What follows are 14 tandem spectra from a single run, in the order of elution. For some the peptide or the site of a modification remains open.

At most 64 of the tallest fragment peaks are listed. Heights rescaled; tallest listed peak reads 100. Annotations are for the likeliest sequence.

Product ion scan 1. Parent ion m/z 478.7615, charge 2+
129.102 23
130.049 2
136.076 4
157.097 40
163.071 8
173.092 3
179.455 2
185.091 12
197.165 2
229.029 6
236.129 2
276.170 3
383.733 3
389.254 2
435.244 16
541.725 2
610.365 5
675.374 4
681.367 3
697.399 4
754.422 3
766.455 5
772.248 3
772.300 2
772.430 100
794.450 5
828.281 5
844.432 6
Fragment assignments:
y2: 163.07
y7: 675.37
y8: 772.43
y9(2+): 435.24
b2: 185.09
b7: 681.37
b8: 794.45
y8-H2O: 754.42
a2: 157.10
a8: 766.46
internal-PVRGSL: 610.37
Top hit: SPPVRGSLSG 0.99

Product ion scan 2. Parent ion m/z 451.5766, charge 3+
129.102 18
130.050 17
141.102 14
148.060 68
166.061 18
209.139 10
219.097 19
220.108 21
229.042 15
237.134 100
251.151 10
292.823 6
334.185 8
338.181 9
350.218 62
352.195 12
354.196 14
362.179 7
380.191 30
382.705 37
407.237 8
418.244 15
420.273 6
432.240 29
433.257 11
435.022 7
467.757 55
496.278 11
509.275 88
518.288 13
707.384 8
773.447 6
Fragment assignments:
y1: 148.06
y2: 219.10
b6: 707.38
b6(2+): 354.20
b7(2+): 382.71
b8(2+): 432.24
b9(2+): 467.76
y1-H2O: 130.05
b5-NH3: 496.28
b10-H2O(2+): 509.28
Top hit: KEGVVH(cam)GVATVAE 0.55; or KE(cam)GVVHGVATVAE 0.10
The peaks do not settle the modification site.

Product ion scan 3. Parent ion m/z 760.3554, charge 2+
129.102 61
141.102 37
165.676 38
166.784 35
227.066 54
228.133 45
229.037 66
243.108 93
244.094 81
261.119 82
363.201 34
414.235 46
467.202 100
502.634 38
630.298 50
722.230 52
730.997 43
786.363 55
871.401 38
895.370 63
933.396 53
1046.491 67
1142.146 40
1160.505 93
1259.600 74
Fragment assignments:
y2: 261.12
b3: 414.24
b6: 786.36
b7: 933.40
b7(2+): 467.20
b8: 1046.49
b10: 1259.60
b10(2+): 630.30
y2-H2O: 243.11
y2-NH3: 244.09
internal-LN: 228.13
Top hit: KE(cam)VDEQM(ox)LNVQN 0.45; or KEVD(cam)EQM(ox)LNVQN 0.10; or KEVDE(cam)QM(ox)LNVQN 0.10
The peaks do not settle the modification site.

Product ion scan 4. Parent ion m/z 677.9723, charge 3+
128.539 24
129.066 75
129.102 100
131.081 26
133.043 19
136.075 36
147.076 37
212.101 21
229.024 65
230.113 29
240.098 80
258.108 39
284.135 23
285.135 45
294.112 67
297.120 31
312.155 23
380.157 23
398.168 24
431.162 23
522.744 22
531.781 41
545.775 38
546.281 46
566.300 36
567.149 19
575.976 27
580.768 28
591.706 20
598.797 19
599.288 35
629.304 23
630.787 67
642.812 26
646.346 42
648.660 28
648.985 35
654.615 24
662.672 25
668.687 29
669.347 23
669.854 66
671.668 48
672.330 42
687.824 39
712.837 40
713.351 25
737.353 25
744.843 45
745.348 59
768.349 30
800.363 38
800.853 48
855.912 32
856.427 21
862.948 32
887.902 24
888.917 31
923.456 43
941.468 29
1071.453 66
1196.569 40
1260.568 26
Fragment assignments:
y1: 147.08
y2: 294.11
y3: 431.16
y9(2+): 522.74
y11: 1260.57
y11(2+): 630.79
y16(2+): 887.90
b2: 258.11
b14(2+): 744.84
y1-H2O: 129.07
y11-CH4SO: 1196.57
y14-NH3(2+): 800.36
b2-H2O: 240.10
b3-H2O: 297.12
b4-H2O: 398.17
a2: 230.11
b14(2+)+i: 745.35
Top hit: EQGTQDITDASERGLHM(ox)Q 0.90

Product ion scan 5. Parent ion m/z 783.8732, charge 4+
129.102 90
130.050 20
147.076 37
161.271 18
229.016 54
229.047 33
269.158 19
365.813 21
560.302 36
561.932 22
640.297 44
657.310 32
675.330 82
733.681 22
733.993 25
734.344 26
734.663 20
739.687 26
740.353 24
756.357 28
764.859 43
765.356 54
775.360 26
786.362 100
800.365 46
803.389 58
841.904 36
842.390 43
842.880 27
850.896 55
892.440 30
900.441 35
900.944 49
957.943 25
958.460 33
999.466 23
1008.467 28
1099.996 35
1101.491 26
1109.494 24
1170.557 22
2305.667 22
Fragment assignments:
y1: 147.08
y5: 560.30
y6: 675.33
y7: 803.39
b10: 1170.56
b13(2+): 764.86
b14(2+): 800.37
b15(2+): 850.90
b16(2+): 900.44
b17(2+): 957.94
b18(2+): 1008.47
b20(3+): 739.69
b26(3+): 958.46
y1-NH3: 130.05
y6-H2O: 657.31
y7-NH3: 786.36
b13-NH3(2+): 756.36
b15-H2O(2+): 841.90
b15-NH3(2+): 842.39
b18-H2O(2+): 999.47
b20-H2O(2+): 1100.00
b13(2+)+i: 765.36
b16(2+)+i: 900.94
Top hit: KQEAKEPAQC(cam)TEQATVDTNSLQN(deam)GDKLQ 0.90

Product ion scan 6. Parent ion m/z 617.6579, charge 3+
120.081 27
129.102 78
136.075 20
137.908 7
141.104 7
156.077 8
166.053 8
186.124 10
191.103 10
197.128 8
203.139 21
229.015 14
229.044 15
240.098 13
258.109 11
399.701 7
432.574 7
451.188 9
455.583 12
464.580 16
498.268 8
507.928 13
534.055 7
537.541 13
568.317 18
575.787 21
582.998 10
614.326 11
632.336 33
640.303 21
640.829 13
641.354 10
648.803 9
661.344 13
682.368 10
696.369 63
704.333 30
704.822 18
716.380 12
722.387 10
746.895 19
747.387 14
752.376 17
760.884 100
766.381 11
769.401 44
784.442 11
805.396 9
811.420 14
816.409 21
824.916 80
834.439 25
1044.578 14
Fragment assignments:
y2: 203.14
y13(2+): 805.40
b6: 766.38
b9(2+): 575.79
b10(2+): 632.34
b11(2+): 696.37
b12(2+): 760.88
b13(2+): 824.92
b12-NH3(2+): 752.38
b13-NH3(2+): 816.41
Top hit: KIHEEEVRELQEQLA 0.99

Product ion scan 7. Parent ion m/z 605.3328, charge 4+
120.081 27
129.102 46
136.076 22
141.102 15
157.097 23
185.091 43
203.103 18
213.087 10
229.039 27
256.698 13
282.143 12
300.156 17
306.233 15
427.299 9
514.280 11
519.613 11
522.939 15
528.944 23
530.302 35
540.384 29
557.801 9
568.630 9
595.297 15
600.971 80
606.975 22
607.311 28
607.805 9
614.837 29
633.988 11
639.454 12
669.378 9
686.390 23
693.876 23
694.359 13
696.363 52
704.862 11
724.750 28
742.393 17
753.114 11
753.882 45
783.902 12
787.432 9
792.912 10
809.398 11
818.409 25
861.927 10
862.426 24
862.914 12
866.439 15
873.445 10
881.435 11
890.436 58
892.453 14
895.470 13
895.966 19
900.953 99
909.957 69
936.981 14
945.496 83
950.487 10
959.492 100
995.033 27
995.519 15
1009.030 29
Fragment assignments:
y4: 530.30
y6: 686.39
y7: 787.43
y11(2+): 614.84
y12(2+): 696.36
y13(2+): 753.88
y14(2+): 818.41
y15(2+): 861.93
y16(2+): 890.44
b3: 427.30
b4: 540.38
b5: 639.45
b9(2+): 514.28
b16(2+): 895.47
b18(2+): 1009.03
y6-NH3: 669.38
y14-H2O(2+): 809.40
y16-H2O(2+): 881.44
b12-NH3(2+): 693.88
immonium Y: 136.08
b16(2+)+i: 895.97
Top hit: KK(cam)LLVGSEDYGRDLTGVQNLR 0.70

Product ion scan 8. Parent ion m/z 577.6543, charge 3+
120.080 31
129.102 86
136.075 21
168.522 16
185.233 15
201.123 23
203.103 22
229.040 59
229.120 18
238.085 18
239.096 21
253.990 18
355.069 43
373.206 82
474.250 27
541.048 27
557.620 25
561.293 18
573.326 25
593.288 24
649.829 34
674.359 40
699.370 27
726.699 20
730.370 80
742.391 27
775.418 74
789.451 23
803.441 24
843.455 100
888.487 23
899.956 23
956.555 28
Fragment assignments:
y3: 373.21
y4: 474.25
y5: 573.33
y6: 674.36
y7: 775.42
y8: 888.49
b7: 730.37
b8: 843.46
b9: 956.56
y1-H2O: 129.10
y4-NH3(2+): 229.12
internal-IS: 201.12
internal-TT: 203.10
Top hit: KGISQTN(deam)LITTVTPEK 0.75; or KGISQ(deam)TNLITTVTPEK 0.15
The peaks do not settle the modification site.

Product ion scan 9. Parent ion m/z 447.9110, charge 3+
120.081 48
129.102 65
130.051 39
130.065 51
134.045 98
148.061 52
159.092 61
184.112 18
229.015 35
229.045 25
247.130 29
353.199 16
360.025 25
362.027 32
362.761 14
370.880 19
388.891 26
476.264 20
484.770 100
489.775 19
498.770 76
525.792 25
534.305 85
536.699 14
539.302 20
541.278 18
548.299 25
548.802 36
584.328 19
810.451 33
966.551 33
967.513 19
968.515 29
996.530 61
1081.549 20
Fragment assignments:
y1: 134.05
y2: 247.13
b7: 810.45
b8: 996.53
b8(2+): 498.77
b9(2+): 548.30
b9-H2O(2+): 539.30
immonium F: 120.08
immonium W: 159.09
Top hit: KGSFK(me2)YAWVLD 0.35

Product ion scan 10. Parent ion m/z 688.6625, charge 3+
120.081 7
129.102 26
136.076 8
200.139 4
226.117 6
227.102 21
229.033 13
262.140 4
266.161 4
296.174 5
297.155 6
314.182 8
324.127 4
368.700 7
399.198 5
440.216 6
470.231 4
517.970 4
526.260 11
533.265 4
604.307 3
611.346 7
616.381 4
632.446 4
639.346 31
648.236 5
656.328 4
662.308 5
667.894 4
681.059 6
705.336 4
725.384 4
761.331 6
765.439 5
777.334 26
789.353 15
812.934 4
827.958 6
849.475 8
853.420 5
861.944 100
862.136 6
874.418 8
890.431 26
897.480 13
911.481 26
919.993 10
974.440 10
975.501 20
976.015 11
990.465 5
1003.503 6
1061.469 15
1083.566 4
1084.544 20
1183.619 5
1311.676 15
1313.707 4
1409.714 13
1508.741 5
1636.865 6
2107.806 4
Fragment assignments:
y2: 262.14
y3: 399.20
y4: 470.23
y7: 789.35
y9: 974.44
y10: 1061.47
b2: 200.14
b5: 533.27
b6: 662.31
b7: 777.33
b8: 890.43
b9: 1003.50
immonium F: 120.08
Top hit: KAADFEDLLSGQGFN(deam)AHKD 0.95

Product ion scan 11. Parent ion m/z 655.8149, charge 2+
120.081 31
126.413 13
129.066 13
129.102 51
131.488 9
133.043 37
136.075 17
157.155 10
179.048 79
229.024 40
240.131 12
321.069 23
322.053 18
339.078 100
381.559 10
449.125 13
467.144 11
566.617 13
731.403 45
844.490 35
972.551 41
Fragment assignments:
y1: 179.05
y2: 339.08
b7: 731.40
b8: 844.49
b9: 972.55
y2-H2O: 321.07
y3-H2O: 449.13
immonium F: 120.08
immonium C(cam): 133.04
Top hit: KLGDGLFLQC(cam)C(cam) 0.90

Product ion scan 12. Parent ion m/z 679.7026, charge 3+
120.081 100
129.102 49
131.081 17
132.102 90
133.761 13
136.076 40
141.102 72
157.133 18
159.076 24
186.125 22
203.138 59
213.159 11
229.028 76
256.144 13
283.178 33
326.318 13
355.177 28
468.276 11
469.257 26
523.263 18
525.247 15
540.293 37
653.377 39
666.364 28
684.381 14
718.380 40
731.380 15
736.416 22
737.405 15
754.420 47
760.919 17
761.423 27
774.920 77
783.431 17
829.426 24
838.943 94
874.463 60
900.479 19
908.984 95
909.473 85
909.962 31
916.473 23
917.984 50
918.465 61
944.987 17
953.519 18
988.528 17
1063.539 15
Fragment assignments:
y1: 132.10
y2: 203.14
b1: 186.13
b2: 283.18
b3: 469.26
b4: 540.29
b5: 653.38
b6: 754.42
b8: 988.53
b12(2+): 718.38
b13(2+): 774.92
b14(2+): 838.94
b15(2+): 874.46
b16(2+): 917.98
b17(2+): 953.52
b4-NH3: 523.26
b6-H2O: 736.42
b6-NH3: 737.41
b16-H2O(2+): 908.98
b16-NH3(2+): 909.47
b17-NH3(2+): 944.99
internal-AS-CO: 131.08
internal-AS: 159.08
internal-PWA: 355.18
immonium F: 120.08
immonium Y: 136.08
Top hit: (cam)-KPWALTFSYGRALQASAL 0.75; or K(cam)PWALTFSYGRALQASAL 0.10
The peaks do not settle the modification site.

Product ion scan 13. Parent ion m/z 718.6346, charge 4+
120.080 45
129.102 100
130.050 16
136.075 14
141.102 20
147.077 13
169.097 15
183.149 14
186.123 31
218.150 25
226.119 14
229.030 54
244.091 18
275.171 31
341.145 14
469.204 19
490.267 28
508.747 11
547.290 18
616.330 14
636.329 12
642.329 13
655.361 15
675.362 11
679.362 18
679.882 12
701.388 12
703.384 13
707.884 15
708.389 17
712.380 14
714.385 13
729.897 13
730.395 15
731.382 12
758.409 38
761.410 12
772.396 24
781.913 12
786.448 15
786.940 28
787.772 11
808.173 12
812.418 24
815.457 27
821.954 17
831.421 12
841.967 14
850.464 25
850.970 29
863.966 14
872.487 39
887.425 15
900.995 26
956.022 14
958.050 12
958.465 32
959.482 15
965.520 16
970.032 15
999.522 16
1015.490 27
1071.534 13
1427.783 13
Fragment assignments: nothing assigned
Top hit: no reliable match

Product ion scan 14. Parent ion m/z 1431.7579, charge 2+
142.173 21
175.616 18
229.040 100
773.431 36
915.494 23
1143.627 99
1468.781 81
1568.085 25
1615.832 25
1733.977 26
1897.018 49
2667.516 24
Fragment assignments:
b7: 773.43
b9: 915.49
b11: 1143.63
b14: 1468.78
b15: 1615.83
b18: 1897.02
Top hit: RIVAFADAAVEPIDFPIAPVYAASM(ox)VL 0.60

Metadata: The sample derives from Homo sapiens. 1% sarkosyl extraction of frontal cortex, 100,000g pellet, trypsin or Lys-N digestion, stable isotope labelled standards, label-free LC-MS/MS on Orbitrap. The sample was digested using Lys-N. How were the spectra acquired? On Orbitrap Eclipse, using HCD.